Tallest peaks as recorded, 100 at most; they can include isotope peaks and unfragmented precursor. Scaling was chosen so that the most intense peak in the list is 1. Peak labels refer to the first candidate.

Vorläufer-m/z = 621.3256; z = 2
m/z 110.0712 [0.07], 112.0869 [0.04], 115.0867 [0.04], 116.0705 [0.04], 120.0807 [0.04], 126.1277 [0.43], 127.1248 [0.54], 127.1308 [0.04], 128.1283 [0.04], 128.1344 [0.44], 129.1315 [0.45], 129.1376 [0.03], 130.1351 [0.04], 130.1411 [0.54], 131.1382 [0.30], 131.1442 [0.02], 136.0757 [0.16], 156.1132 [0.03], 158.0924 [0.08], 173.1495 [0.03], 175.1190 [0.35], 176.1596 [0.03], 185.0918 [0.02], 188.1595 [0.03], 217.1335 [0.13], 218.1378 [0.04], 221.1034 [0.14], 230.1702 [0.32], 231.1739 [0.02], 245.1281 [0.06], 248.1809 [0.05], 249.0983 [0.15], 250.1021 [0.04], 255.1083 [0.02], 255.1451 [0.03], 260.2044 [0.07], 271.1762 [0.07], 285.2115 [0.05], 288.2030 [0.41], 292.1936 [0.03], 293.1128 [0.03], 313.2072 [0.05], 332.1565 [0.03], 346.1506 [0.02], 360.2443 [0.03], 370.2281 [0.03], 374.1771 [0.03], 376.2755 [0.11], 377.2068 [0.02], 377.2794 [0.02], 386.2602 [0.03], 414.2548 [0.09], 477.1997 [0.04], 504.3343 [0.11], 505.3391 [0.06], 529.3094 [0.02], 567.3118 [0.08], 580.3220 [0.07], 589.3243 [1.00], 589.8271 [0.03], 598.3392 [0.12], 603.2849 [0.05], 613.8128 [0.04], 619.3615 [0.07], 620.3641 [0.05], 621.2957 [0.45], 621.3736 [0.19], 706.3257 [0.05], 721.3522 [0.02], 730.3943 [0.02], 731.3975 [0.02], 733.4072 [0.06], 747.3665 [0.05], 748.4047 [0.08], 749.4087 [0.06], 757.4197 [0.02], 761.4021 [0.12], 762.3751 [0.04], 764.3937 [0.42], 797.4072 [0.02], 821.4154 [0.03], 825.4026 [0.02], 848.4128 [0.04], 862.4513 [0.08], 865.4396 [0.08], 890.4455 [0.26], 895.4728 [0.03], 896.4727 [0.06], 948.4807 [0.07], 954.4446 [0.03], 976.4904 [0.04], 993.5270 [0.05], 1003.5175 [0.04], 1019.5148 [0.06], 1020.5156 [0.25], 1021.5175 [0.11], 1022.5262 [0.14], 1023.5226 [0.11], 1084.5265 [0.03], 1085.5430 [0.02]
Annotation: 175.1190 [y_1], 288.2030 [y_2], 764.3937 [y_6], 865.4396 [y_7], 377.2068 [b_1], 825.4026 [b_5], 954.4446 [b_6], 158.0924 [y_1-NH3], 271.1762 [y_2-NH3], 747.3665 [y_6-NH3], 848.4128 [y_7-NH3], 414.2548 [b_2-CH4SO], 598.3392 [b_4-CH4SO], 761.4021 [b_5-CH4SO], 890.4455 [b_6-CH4SO], 797.4072 [a_5], 589.3243 [parent-CH4SO^2], 477.1997 [internal PSYE], 112.0869 [R-NH3 immonium], 136.0757 [Y immonium], 230.1702 [whole tag], 126.1277 [tag reporter], 127.1248 [tag reporter], 127.1308 [tag reporter], 128.1283 [tag reporter], 128.1344 [tag reporter], 129.1315 [tag reporter], 129.1376 [tag reporter], 130.1351 [tag reporter], 130.1411 [tag reporter], 131.1382 [tag reporter], 131.1442 [tag reporter], 231.1739 [whole tag+i], 589.8271 [parent-CH4SO^2+i]
Rank 1: [+229.1629]-M[+15.9949]TPSYEIR (almost certain)
Calculated monoisotopic mass: 1240.6325 Da
Bonds covered: 5 of 7
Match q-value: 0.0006
Species: Homo sapiens
Measured neutral mass: 1240.637 Da
Residues the ladder does not order: P3-Y5

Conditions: Organism(s): Homo sapiens. Experimental condition: strain: HEK293; material: cell lysate; treatment: anti-myc co-immunoprecipitation (PMP22 bait); extract: anti-myc immunoprecipitate; method: TMT 6-plex, MudPIT LC-MS/MS. Protease for the digest: trypsin. Dissociation method: HCD.